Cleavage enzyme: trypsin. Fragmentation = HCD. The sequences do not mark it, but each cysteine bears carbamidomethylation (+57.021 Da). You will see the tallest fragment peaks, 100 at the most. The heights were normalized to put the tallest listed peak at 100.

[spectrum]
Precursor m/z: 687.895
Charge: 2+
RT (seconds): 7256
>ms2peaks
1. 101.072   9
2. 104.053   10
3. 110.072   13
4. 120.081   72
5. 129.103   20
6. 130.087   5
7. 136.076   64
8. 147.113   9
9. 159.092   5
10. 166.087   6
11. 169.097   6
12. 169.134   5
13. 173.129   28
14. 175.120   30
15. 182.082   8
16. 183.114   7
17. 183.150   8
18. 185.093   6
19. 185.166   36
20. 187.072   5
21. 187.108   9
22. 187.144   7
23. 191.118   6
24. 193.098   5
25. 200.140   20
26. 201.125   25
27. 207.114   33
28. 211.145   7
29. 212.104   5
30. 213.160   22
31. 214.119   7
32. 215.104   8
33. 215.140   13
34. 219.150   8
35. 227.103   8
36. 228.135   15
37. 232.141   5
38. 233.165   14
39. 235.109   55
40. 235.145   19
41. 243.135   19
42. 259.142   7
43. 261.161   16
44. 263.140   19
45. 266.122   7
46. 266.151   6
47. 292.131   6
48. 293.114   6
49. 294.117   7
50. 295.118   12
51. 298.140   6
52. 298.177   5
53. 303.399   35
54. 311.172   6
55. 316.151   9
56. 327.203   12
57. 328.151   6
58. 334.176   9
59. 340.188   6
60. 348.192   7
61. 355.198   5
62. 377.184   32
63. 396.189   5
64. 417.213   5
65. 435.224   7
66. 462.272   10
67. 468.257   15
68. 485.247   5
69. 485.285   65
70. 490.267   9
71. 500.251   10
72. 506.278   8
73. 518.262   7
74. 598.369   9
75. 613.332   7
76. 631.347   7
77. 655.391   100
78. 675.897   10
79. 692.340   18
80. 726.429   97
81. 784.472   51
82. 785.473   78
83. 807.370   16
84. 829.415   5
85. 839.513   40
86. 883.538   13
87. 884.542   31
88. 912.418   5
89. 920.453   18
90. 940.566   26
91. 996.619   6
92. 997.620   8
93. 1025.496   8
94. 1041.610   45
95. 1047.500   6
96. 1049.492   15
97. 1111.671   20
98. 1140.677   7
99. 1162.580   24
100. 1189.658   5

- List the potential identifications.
  SFVTTLAGIPNVR - 0.99

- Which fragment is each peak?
  y6 = 655.391; y7 = 726.429; imm(F) = 120.081; y4 = 485.285; b2 = 235.109; y10 = 1041.610; y8 = 839.513; a2 = 207.114; y1 = 175.120; y9 = 940.566; y4-NH3 = 468.257; y9-NH3²⁺ = 462.272; y5 = 598.369; b3 = 334.176; b4 = 435.224; b5-H2O = 518.262; b6-H2O = 631.347; internal FVT = 348.192; y11 = 1140.677; internal PNV = 311.172; b4-H2O = 417.213

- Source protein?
  Aminomethyltransferase (Gcst, Q5BII9), residues 209 to 221.

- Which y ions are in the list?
  y1, y4, y5, y6, y7, y8, y9, y10 and y11.